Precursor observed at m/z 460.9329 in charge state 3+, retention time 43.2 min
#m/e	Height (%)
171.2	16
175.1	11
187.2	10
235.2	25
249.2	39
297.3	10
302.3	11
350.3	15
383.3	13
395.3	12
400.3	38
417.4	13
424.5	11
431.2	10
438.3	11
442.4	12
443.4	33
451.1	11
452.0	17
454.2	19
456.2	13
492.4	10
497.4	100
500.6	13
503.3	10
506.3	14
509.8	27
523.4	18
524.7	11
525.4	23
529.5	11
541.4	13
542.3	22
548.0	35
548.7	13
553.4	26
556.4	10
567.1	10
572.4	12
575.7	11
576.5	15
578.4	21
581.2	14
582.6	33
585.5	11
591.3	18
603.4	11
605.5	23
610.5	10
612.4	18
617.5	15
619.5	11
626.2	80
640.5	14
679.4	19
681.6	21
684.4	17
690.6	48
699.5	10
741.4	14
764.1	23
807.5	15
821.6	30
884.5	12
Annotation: y1 +R 175.1, y3 +PQ 400.3, y4 +P 497.4, y4(2+) 249.2, y5 +D 612.4, y6 +E 741.4, b3(2+) +VKI 171.2, b5 +LS 541.4, b6 +V 640.5, b8 +ED 884.5, b5-H2O 523.4
Putative IDs: {"VKILSVEDPPQR": "99%"}
Modifications: none; Formula: C61H105N17O19; Mass error: -0.3 ppm; Explained intensity: 24%; Backbone bonds with an ion: 7 of 11; Protein match: Electron transfer flavoprotein subunit beta (ETFB, A0ABM5ET46); Protein positions: 224-235; Neutral mass: 1379.777 Da

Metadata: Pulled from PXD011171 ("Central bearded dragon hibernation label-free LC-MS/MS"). Species of origin: Pogona vitticeps. Enzyme: trypsin. MS/MS acquired on Orbitrap Fusion Lumos. MS2 resolution: low (0.5 m/z tolerance).